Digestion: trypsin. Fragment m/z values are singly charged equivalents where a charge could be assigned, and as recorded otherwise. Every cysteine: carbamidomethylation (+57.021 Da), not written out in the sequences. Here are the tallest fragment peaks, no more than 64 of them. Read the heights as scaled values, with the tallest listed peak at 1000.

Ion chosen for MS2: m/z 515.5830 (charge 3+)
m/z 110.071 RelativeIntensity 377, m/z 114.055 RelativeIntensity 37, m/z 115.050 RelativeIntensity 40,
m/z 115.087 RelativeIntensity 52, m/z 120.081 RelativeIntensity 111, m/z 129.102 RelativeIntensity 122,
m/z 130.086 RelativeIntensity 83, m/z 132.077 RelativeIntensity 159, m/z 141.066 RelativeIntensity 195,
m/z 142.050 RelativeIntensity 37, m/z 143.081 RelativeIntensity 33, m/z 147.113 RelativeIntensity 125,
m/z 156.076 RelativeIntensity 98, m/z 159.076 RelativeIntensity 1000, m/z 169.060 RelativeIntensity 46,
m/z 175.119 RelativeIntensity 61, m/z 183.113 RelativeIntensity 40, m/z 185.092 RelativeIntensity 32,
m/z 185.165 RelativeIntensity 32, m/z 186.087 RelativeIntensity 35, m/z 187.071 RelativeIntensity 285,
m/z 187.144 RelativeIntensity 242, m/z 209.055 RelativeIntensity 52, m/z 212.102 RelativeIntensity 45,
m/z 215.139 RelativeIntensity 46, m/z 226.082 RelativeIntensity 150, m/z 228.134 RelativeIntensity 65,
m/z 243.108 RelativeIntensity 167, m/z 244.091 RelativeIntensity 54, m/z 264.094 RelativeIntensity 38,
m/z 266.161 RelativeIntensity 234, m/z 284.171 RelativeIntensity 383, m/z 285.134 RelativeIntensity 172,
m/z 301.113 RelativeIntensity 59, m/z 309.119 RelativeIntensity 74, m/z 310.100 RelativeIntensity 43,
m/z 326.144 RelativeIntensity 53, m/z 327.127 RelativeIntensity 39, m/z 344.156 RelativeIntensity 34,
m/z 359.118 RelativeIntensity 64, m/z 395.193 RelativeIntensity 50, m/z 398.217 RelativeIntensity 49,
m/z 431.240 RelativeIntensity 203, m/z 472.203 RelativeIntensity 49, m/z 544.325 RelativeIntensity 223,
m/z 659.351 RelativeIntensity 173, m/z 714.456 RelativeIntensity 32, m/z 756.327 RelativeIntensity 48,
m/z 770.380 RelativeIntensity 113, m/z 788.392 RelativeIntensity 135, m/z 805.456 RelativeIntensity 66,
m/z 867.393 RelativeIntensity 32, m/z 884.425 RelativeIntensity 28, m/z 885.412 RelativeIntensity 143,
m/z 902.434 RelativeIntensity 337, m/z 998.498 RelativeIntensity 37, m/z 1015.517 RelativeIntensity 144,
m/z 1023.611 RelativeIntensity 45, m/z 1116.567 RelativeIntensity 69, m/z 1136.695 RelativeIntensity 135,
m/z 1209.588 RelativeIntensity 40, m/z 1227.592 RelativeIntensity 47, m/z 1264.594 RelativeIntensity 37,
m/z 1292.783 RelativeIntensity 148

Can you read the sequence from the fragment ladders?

The uncharged mass of the precursor at m/z 515.5830 (3+) is 1543.727 Da.

y series, C-terminal end first, starting from the mass of water plus a proton (19.018):
y1 147.113: +128.095 = K
y2 284.171: +137.058 = H
y3 431.240: +147.069 = F
y4 544.325: +113.085 = L/I
y5 659.351: +115.026 = D
y6 788.392: +129.041 = E
y7 902.434: +114.042 = N
y8 1015.517: +113.083 = L/I
y9 1116.567: +101.050 = T
The whole peptide (MH+) lies 428.17 above the last y ion, matching a stretch of undetermined residues

b series, read from the N-terminus, starting from a proton (1.007):
b? 187.071: +186.064 = a gap that may be W, or A + D, or E + G (this step gives no order)
b? 301.113: +114.042 = N

Between the cleavages of b 301.113 and y 1116.567, by the precursor mass: 128.06 = Q

These steps get as far as <186.064>NQTLNEDLFHK, leaving the gaps open. Any L could be I.

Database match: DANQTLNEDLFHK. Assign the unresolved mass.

DA weighs 186.064, for the gap of 186.064.
Its calculated mass is 1543.727 Da, and the precursor gives 1543.727.

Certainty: confident
Fragment assignments: 147.11 y1; 284.17 y2; 431.24 y3; 544.33 y4; 659.35 y5; 788.39 y6; 902.43 y7; 1015.52 y8; 1116.57 y9; 187.07 b2; 301.11 b3; 129.10 y1-H2O; 130.09 y1-NH3; 266.16 y2-H2O; 770.38 y6-H2O; 884.43 y7-H2O; 885.41 y7-NH3; 998.50 y8-NH3; 1227.59 y10-NH3; 169.06 b2-H2O; 159.08 a2; 186.09 internal AN; 187.14 internal TL-CO; 215.14 internal TL; 226.08 internal NE-H2O; 228.13 internal LN; 243.11 internal NQ; 244.09 internal NE; 285.13 internal FH; 326.14 internal NQT-H2O; 344.16 internal NQT; 359.12 internal NED; 398.22 internal LFH; 472.20 internal LNED; 110.07 immonium H; 120.08 immonium F